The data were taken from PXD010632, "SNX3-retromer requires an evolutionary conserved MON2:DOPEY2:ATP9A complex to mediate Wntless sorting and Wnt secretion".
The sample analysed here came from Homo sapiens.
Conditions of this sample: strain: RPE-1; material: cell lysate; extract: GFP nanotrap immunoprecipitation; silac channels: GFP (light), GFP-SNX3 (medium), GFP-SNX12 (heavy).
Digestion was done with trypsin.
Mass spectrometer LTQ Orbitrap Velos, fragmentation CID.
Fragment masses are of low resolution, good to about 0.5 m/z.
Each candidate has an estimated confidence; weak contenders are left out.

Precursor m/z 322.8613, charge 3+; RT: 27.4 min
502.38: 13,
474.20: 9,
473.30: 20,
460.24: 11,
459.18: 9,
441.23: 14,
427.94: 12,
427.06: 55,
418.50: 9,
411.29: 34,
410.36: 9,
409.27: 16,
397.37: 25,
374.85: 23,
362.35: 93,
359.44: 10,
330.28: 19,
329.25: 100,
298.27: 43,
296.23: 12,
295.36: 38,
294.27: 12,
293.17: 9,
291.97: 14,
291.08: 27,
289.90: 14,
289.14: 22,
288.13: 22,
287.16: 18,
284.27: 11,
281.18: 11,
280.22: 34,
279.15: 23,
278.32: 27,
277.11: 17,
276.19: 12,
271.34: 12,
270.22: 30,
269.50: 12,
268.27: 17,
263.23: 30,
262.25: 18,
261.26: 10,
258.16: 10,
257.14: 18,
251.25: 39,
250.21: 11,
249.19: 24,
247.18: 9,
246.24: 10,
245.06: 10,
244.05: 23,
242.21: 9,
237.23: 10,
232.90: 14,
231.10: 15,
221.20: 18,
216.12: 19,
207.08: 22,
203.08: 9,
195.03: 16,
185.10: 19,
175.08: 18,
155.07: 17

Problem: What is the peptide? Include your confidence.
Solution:
1. LR(+10)EM(ox)LIR(+10)	secure, 99%

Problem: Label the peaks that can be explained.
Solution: 185.10: y(1), 298.27: y(2), 409.27: b(3), 411.29: y(3), 427.06: y(6)++

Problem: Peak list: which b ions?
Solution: b3.